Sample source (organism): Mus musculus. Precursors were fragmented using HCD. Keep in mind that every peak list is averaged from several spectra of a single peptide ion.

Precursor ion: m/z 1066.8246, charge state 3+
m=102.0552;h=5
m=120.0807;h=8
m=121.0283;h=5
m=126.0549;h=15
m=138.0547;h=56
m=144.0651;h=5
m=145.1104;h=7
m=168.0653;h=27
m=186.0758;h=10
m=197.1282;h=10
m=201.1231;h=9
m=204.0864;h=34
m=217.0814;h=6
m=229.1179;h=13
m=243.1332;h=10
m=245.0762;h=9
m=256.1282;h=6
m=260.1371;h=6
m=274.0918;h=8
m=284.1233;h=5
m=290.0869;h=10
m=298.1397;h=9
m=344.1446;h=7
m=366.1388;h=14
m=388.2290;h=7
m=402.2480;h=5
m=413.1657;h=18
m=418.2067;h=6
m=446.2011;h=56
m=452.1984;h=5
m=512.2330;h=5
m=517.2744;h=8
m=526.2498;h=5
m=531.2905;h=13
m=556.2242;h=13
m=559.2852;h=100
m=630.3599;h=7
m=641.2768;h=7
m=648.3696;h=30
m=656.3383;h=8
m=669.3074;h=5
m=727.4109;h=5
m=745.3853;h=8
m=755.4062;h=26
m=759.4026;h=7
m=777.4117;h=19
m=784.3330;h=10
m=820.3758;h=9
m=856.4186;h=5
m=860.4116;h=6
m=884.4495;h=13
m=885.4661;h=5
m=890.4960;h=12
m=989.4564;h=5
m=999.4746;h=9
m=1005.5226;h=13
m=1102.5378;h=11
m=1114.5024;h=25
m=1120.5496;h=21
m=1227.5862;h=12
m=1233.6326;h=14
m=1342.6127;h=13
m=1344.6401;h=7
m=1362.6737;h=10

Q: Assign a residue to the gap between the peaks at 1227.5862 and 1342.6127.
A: The residue mass of aspartate (D) is 115.0269, which matches the gap of 115.0265.

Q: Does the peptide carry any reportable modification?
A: Yes, the following: an iTRAQ 4-plex tag on the N-terminus, phosphorylation on S13 and an iTRAQ 4-plex tag on K22.

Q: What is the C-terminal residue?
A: Residue: leucine or isoleucine (L/I).

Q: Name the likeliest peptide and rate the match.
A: [+144.1021]-DGELPVEDDIDLS[+79.9663]DVELDDLEK[+144.1021]DEL - confident, 99%

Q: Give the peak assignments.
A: y4 648.3696; y5 777.4117; y6 890.4960; y7 1005.5226; y8 1120.5496; y9 1233.6326; y10 1362.6737; b1 260.1371; b3 446.2011; b4 559.2852; b5 656.3383; b6 755.4062; b7 884.4495; b8 999.4746; b9 1114.5024; b10 1227.5862; b11 1342.6127; y2-H2O 243.1332; y4-H2O 630.3599; y5-H2O 759.4026; y8-H2O 1102.5378; a3 418.2067; a4 531.2905; a6 727.4109; int. PV 197.1282; int. VE-CO 201.1231; int. ED-CO 217.0814; int. VE 229.1179; int. ED 245.0762; int. VED 344.1446; int. K[+144.1021]D 388.2290; int. EK[+144.1021] 402.2480; int. EK[+144.1021]D 517.2744; int. PVEDD 556.2242; int. PVEDDI 669.3074; E immonium 102.0552; intact tag 145.1104; b7 M+1 885.4661